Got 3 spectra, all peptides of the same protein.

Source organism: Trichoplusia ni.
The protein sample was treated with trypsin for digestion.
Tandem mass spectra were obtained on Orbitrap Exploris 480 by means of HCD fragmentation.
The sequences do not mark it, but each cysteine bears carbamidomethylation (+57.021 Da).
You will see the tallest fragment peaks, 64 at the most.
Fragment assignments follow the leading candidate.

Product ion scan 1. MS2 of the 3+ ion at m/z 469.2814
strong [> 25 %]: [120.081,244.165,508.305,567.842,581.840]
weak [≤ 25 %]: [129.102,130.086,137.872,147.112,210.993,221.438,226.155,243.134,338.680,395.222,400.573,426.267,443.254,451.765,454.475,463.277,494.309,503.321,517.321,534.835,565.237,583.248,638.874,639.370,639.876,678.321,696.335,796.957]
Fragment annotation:
y1 +K 147.112
y2 +P 244.165
y10^3 426.267
b5^2 338.680
b6^2 +L 395.222
b7^2 +I 451.765
b8^2 +L 508.305
b9^2 +F 581.840
y1-H2O 129.102
y1-NH3 130.086
y2-H2O 226.155
b7-NH3^2 443.254
precursor-H2O^3 463.277
immonium F 120.081
Potential peptides:
  EYRARLILFPK [99%]

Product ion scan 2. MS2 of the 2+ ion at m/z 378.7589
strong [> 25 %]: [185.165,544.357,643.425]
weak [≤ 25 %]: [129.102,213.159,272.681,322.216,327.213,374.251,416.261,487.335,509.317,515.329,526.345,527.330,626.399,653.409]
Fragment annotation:
y3 +RAK 374.251
y4 +I 487.335
y5 +G 544.357
y5^2 272.681
y6 +V 643.425
y6^2 322.216
b2 +LV 213.159
y1-H2O 129.102
y5-NH3 527.330
y6-NH3 626.399
a2 185.165
internal-GIR 327.213
Potential peptides:
  LVGIRAK [99%]

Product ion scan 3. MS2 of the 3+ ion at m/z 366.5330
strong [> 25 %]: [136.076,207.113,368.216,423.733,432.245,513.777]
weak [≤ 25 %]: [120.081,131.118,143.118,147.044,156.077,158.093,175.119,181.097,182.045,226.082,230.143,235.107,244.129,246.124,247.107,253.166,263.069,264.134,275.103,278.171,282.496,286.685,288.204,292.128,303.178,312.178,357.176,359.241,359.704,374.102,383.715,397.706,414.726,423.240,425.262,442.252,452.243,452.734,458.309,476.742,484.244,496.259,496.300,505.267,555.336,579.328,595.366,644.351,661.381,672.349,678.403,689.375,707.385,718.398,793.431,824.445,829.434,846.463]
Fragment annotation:
y1 +R 175.119
y3 +GA 303.178
y4^2 +R 230.143
y5^2 +L 286.685
y6^2 +Y 368.216
y7^2 +Q 432.245
y8^2 +Y 513.777
b2 +AY 235.107
y1-NH3 158.093
y4-NH3 442.252
y5-NH3 555.336
y5-NH3^2 278.171
y6-NH3 718.398
y6-NH3^2 359.704
y7-NH3 846.463
y7-NH3^2 423.733
y8-NH3^2 505.267
a2 207.113
internal-YQ-CO 264.134
internal-YQ 292.128
immonium Y 136.076
Potential peptides:
  AYQYLRGAR [99%]

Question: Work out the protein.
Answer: 60S ribosomal protein L13 (LOC113497028, A0A7E5VV98).

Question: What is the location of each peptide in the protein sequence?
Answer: EYRARLILFPK (118-128), AYQYLRGAR (176-184), LVGIRAK (189-195).

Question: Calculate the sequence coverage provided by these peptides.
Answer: The covered part amounts to 27 of 221 residues (12%).